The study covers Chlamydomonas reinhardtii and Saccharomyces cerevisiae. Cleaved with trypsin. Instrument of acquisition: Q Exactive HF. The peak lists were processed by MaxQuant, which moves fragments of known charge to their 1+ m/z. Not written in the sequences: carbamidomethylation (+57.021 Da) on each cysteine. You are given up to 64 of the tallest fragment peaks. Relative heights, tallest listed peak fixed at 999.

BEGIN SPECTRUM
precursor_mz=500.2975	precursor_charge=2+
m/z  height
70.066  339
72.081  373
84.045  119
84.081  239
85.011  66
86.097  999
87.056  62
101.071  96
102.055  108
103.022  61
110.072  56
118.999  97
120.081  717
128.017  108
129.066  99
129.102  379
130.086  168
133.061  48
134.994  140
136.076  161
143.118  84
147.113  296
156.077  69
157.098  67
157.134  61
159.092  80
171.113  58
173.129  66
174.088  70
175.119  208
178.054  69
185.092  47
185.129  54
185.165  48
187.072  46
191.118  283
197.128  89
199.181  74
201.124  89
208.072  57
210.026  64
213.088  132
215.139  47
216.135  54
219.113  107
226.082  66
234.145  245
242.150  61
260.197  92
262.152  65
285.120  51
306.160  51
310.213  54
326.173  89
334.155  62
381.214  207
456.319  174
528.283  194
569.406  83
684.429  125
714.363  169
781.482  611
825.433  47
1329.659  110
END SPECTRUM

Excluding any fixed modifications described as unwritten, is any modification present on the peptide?
The answer is no.

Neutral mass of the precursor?
That works out to 998.580 Da: (m/z − 1.00728) × 2.

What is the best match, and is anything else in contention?
FAPDLPVLK - 99%

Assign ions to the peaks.
147.113 -> y1 +K, 260.197 -> y2 +L, 456.319 -> y4 +PV, 569.406 -> y5 +L, 684.429 -> y6 +D, 781.482 -> y7 +P, 219.113 -> b2 +FA, 129.102 -> y1-H2O, 130.086 -> y1-NH3, 191.118 -> a2, 185.092 -> int PD-CO, 197.128 -> int PV, 213.088 -> int PD, 310.213 -> int LPV, 326.173 -> int PDL, 70.066 -> Imm-P, 72.081 -> Imm-V, 84.081 -> Imm-K-NH3, 86.097 -> Imm-L/I, 120.081 -> Imm-F

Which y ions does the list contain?
y1, y2, y4, y5, y6 and y7.